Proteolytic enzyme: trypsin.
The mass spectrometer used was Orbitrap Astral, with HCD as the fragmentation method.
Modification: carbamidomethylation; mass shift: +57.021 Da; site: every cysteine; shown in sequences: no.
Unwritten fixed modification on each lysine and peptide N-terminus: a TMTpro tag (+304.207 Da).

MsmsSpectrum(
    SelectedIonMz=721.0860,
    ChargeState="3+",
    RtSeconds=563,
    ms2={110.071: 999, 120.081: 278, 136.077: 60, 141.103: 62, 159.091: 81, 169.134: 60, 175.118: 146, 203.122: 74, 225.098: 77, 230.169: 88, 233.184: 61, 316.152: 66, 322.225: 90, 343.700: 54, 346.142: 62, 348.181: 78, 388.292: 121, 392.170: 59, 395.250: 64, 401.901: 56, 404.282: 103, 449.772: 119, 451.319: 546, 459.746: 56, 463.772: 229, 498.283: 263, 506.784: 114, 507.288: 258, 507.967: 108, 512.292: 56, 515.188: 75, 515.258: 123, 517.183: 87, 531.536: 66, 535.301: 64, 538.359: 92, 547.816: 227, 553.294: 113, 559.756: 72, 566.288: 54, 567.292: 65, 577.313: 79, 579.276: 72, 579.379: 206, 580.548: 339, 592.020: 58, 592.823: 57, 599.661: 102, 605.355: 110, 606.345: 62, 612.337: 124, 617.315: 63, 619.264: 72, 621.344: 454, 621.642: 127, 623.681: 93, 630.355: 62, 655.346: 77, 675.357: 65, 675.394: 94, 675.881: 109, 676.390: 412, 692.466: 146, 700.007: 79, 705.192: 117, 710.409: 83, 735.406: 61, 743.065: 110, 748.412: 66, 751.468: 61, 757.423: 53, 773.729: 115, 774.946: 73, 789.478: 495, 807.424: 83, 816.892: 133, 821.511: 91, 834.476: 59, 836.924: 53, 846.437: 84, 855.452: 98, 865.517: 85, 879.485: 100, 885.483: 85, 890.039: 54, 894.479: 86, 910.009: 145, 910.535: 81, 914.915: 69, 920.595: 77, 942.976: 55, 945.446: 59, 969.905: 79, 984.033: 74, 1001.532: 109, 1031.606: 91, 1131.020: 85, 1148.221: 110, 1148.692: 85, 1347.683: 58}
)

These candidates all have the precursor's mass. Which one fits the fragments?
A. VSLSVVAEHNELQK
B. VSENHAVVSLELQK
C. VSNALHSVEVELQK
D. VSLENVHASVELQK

It's C: VSNALHSVEVELQK. Count the b and y ions that match: 7 for A, 7 for B, 14 for C and 8 for D.

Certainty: 99%
Peaks accounted for: 110.071 is Imm-H, 225.098 is internal-HS, 316.152 is internal-SVE, 404.282 is b(1), 451.319 is y(1), 463.772 is b(6) 2+, 498.283 is b(7)-H2O 2+, 507.288 is b(7) 2+, 547.816 is b(8)-H2O 2+, 579.379 is y(2), 605.355 is b(3), 612.337 is b(9)-H2O 2+, 621.344 is b(9) 2+, 676.390 is b(4), 692.466 is y(3), 735.406 is b(11) 2+, 789.478 is b(5), 821.511 is y(4), 879.485 is y(13) 2+, 1031.606 is y(6)-H2O, 1148.692 is y(7)